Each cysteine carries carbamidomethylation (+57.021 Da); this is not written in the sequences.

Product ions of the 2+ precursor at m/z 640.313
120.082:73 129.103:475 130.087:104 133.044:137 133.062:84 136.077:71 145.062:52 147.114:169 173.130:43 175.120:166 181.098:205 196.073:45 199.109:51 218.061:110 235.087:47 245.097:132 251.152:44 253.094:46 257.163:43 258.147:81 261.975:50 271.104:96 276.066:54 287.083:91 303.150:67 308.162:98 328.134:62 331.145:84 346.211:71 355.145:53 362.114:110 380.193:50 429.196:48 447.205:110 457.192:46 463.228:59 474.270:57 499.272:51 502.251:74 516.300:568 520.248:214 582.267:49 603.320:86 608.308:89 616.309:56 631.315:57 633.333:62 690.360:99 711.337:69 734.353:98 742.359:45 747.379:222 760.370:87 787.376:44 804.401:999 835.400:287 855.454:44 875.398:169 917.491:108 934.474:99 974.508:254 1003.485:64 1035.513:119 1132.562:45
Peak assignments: 147.11 is y1 +K, 346.21 is y3 +AQ, 474.27 is y4 +Q, 603.32 is y5 +E, 734.35 is y6 +M, 835.40 is y7 +T, 934.47 is y8 +V, 1035.51 is y9 +T, 1132.56 is y10 +P, 245.10 is b2 +M[Oxidation]P, 129.10 is y1-18, 130.09 is y1-17, 257.16 is y2-18, 258.15 is y2-17, 181.10 is b2-64, 328.13 is b3-18, 608.31 is p-64^2
Sequence: M[Oxidation]PTVTMEQAQK, high, 90%
Elemental formula: C52H90N14O19S2
Matched intensity: 29%
Bonds covered: 9 of 10
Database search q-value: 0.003
Residues the ladder does not order: A9-Q10

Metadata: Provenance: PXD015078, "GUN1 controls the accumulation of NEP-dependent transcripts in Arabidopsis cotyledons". Organism of origin: Arabidopsis thaliana. The proteins underwent trypsin digestion. The measurements were made on Q Exactive.